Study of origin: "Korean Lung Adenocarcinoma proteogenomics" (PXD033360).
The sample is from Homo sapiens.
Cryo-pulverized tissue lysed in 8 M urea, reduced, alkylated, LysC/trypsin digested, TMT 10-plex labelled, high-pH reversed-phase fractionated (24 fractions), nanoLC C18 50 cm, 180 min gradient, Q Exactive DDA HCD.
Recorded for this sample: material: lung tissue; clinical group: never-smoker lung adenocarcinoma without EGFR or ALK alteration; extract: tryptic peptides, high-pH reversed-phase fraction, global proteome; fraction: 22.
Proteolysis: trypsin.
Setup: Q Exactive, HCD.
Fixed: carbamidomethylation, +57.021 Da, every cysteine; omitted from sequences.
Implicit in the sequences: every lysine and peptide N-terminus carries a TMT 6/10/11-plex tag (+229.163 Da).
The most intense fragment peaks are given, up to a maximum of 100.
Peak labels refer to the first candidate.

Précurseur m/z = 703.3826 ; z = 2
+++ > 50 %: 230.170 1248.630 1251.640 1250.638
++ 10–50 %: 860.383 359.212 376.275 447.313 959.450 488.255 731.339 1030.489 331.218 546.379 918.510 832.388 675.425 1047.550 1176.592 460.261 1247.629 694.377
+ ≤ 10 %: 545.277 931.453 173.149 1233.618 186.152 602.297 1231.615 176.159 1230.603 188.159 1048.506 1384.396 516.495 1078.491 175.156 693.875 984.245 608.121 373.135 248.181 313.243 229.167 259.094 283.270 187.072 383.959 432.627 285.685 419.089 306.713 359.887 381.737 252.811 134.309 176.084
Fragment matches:
ion	m/z
internal EG	187.072
intact tag	230.170
internal EE	259.094
a1	331.218
b1	359.212
internal EGGE	373.135
y1	376.275
y2	447.313
a2	460.261
b2	488.255
b3	545.277
y3	546.379
b4	602.297
y4	675.425
parent-H2O(2+)	694.377
b5	731.339
a6	832.388
b6	860.383
y7	918.510
a7	931.453
b7	959.450
b8	1030.489
y8	1047.550
Proposed peptide: EEGGEEVAK
Confidence in the match: 99%
Modified residues: only the fixed ones
Formula: C54[13C]8H102N12[15N]2O22
Share of listed intensity explained: 66%
Bond coverage: 8 of 8
Protein: Band 4.1-like protein 3 (EPB41L3, Q9Y2J2)
Residues: 903-911
Observed mass: 1404.751 Da
Order taken from the database: none